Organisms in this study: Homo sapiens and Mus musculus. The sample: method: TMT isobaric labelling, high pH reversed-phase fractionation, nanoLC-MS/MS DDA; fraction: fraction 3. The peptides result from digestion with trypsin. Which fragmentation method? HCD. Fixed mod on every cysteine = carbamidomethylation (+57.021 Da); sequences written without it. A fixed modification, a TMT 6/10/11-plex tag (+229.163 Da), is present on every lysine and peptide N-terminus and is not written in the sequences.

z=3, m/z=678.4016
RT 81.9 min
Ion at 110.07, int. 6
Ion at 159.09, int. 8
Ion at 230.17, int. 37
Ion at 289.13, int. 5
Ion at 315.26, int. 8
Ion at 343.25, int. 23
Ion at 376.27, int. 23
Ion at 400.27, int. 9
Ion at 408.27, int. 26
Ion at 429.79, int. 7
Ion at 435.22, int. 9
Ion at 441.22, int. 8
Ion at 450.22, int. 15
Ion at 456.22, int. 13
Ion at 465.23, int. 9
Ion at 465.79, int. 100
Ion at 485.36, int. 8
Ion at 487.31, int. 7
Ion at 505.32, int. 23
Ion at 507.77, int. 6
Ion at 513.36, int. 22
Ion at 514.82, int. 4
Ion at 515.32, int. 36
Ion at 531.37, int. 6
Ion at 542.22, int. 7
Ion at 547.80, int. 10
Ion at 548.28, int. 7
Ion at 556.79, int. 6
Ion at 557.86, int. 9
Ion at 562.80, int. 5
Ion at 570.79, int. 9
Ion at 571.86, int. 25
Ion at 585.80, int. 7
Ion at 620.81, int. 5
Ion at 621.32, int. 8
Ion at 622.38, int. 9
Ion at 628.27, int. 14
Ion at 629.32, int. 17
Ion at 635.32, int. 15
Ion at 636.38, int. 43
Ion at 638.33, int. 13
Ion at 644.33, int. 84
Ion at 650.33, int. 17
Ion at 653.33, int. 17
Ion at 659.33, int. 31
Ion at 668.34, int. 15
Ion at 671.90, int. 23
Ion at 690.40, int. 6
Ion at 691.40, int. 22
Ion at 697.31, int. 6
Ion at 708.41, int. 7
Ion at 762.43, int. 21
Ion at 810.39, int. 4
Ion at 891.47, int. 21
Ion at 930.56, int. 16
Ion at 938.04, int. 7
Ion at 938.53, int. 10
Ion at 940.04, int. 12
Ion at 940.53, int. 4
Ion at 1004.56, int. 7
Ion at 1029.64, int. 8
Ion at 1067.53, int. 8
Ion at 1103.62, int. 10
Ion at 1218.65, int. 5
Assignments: y1 at 376.27, y2 at 505.32, y3 at 691.40, y4 at 762.43, y5 at 891.47, y6 at 1004.56, y7 at 1103.62, y8 at 1218.65, b3++ at 408.27, b4 at 930.56, b4++ at 465.79, b5 at 1029.64, b5++ at 515.32, b6++ at 571.86, b7++ at 636.38, b8++ at 671.90, y2-H2O at 487.31, imm W at 159.09, tag ion at 230.17
Leading candidate: KLDDVIEAWEK [99%]
Chemical formula: C85[13C]12H156N17[15N]3O26
Calculated mass: 2032.1813 Da
Mass error: +0.8 ppm
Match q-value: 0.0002
Protein match: Golgin subfamily A member 4 (Golga4, Q91VW5)
Residues: 1054-1064
Observed mass: 2032.183 Da
Order not shown by the fragments: K1-D3